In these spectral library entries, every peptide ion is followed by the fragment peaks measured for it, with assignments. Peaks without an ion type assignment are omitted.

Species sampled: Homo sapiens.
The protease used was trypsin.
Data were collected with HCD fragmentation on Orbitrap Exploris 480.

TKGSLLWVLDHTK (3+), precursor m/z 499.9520
129.102 555 y1-H2O
147.113 217 y1
159.092 999 immonium W
230.150 77 b2
366.177 55 LDH internal
367.211 67 y3-H2O
371.231 92 GSLL internal
385.220 116 y3
595.316 89 y5-H2O
600.374 207 b6
613.328 369 y5
694.394 93 y6-H2O
712.400 231 y6
898.479 121 y7
P(correct): 99%

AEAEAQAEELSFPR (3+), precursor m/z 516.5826
120.081 216 immonium F
173.092 551 a2
175.119 288 y1
200.103 166 AQ internal
201.087 714 b2
255.145 293 y2-NH3
272.124 318 b3
272.172 371 y2
311.136 92 EAQ-H2O internal
312.120 93 EAE-H2O internal
329.146 82 EAQ internal
330.130 77 EAE internal
383.156 128 b4-H2O
400.183 52 AEAQ internal
401.168 127 b4
419.242 239 y3
472.202 158 b5
506.273 999 y4
600.265 166 b6
619.358 522 y5
671.302 88 b7
730.389 129 y6-H2O
748.400 520 y6
800.343 57 b8
859.438 66 y7-H2O
877.443 239 y7
948.479 212 y8
1059.516 48 y9-NH3
P(correct): 99%

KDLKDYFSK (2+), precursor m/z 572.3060
120.081 308 immonium F
129.102 999 y1-H2O
130.086 269 y1-NH3
136.076 242 immonium Y
147.113 327 y1
226.118 128 b2-H2O
227.103 96 b2-NH3
234.145 329 y2
244.129 148 b2
339.203 49 b3-H2O
357.213 113 b3
381.213 94 y3
450.746 46 y7 2+
472.238 59 DLKD internal
485.308 60 b4
544.275 157 y4
563.794 186 precursor-NH3 2+
641.291 42 y5-H2O
659.301 174 y5
787.397 200 y6
882.474 48 y7-H2O
900.484 236 y7
910.465 106 b7
997.494 136 b8
1015.507 380 y8
P(correct): 99%

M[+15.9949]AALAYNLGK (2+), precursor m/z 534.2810
129.102 999 y1-H2O
130.086 511 y1-NH3
136.076 466 immonium Y
147.113 933 y1
204.134 613 y2
317.219 350 y3
327.203 128 AALA internal
665.364 126 y6
778.444 154 y7
849.487 138 y8
920.524 86 y9
P(correct): 99%